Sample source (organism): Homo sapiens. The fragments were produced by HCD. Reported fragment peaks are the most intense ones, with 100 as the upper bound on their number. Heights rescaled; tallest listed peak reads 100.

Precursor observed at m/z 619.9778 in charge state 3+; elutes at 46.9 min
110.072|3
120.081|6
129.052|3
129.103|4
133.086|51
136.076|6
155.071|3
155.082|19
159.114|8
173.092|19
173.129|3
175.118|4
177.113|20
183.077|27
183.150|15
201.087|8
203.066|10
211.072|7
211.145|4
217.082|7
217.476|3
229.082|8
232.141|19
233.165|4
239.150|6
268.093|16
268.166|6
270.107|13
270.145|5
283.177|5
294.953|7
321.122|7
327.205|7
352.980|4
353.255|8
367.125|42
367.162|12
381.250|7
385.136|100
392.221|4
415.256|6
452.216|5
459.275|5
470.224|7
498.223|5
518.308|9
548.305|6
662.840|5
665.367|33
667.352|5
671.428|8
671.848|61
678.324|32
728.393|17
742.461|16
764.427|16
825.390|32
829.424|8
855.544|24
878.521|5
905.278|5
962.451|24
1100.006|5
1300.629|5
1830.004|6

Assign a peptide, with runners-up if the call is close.
EASDLPLGLHFGPYEGR - 99%

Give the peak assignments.
110.07 = imm H, 120.08 = imm F, 136.08 = imm Y, 155.08 = int(GP), 173.09 = a2, 175.12 = y1, 183.08 = b2-18, 183.15 = int(LP-28), 201.09 = b2, 203.07 = int(SD), 211.15 = int(LP), 232.14 = y2, 268.17 = int(PLG), 270.11 = b3-18, 381.25 = int(LPLG), 385.14 = b4-18, 498.22 = b5-18, 518.31 = int(PLGLH), 662.84 = y12-18(2+), 671.85 = y12(2+), 678.32 = y6, 728.39 = y13(2+), 825.39 = y7, 829.42 = y15(2+), 962.45 = y8

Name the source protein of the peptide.
Histone-lysine N-methyltransferase PRDM7 (PRDM7, Q9NQW5), residues 263 to 279; the same sequence is also encoded elsewhere (other genes: 1).

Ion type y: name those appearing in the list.
y1, y2, y6, y7, y8, y12, y13 and y15.